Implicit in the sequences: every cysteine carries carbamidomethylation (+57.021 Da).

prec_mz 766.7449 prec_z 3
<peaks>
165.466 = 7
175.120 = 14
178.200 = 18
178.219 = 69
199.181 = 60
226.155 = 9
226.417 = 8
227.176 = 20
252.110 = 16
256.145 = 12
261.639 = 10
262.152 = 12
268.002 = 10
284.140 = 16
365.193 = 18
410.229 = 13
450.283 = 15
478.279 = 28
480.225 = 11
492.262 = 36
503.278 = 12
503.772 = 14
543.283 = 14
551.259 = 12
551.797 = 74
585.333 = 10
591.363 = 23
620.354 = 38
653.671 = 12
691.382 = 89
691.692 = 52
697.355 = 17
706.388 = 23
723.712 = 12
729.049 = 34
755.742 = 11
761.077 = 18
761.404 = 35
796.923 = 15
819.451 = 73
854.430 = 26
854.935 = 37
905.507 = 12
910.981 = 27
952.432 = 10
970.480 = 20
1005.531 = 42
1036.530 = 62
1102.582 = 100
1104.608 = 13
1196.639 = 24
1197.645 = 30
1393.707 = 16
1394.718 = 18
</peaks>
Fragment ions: 175.12 is y1; 199.18 is a2; 227.18 is b2; 252.11 is internal GGH; 256.15 is internal PW-28; 262.15 is y2; 284.14 is internal PW; 365.19 is internal LGGH; 410.23 is y7(2+); 450.28 is a5; 478.28 is b5; 492.26 is y4; 543.28 is y9-17(2+); 551.80 is y9(2+); 591.36 is b6; 620.35 is y5; 697.36 is y12(2+); 706.39 is b7; 729.05 is y20(3+); 761.08 is parent-17(3+); 761.40 is y13(2+); 796.92 is y14(2+); 819.45 is y7; 854.43 is y15(2+); 854.94 is y15(2+) 13C; 910.98 is y16(2+); 1005.53 is y8; 1036.53 is y19(2+); 1102.58 is y9; 1196.64 is b12; 1197.65 is b12 13C; 1393.71 is y12; 1394.72 is y12 13C
Call: ILGGHLDAKGSFPWQAKMVSR (very high, 99%)
Formula: C104H164N30O27S; Theoretical neutral mass: 2297.2103 Da; Precursor error: +1.1 ppm; Matched intensity: 71%; Backbone bonds with an ion: 14 of 20; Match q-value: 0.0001; Measured neutral mass: 2297.213 Da

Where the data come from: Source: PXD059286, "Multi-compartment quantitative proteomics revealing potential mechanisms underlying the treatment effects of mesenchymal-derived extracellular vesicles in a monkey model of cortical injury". Organism: Macaca mulatta. Sample conditions: material: depleted plasma; health: cortical injury of primary motor cortex; time: 14 days after injury (before second infusion). The proteins underwent trypsin digestion. MS/MS on Orbitrap Fusion Lumos, fragmentation by HCD.